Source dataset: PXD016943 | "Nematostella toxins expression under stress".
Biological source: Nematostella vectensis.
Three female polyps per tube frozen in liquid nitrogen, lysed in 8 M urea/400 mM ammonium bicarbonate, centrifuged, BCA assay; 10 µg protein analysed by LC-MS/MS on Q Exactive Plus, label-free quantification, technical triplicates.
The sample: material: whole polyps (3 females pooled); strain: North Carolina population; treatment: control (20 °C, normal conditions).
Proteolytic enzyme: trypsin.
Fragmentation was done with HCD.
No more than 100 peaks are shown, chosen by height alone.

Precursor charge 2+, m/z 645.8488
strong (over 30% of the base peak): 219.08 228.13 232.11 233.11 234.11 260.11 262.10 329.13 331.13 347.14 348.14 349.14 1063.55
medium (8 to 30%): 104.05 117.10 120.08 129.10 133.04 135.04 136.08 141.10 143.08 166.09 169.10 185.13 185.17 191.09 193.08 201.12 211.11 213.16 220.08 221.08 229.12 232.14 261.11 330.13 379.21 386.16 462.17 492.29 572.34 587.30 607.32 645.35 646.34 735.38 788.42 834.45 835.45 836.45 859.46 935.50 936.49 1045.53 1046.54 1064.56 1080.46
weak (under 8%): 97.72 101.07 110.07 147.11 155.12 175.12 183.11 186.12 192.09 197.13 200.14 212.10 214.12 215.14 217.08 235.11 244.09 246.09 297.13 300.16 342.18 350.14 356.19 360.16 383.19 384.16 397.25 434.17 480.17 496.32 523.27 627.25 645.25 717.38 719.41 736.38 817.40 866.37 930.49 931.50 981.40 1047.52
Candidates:
1) VQQTVQDIFGR | very high
Modifications: none | Elemental formula: C56H91N17O18 | Precursor error: +7.9 ppm | Cleavages seen: 9 of 10 | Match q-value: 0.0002 | Precursor neutral mass: 1289.683 Da | Order not fixed by the main ion series: V1-Q2
Ions assigned: 101.07 [imm. Q]; 120.08 [imm. F]; 175.12 [y1]; 200.14 [a2]; 211.11 [b2-NH3]; 228.13 [b2]; 232.14 [y2]; 356.19 [b3]; 379.21 [y3]; 492.29 [y4]; 523.27 [y9-H2O++]; 587.30 [y10-H2O++]; 607.32 [y5]; 735.38 [y6]; 736.38 [y6 isotope]; 834.45 [y7]; 935.50 [y8]; 1045.53 [y9-H2O]; 1046.54 [y9-NH3]; 1063.55 [y9]; 1064.56 [y9 isotope]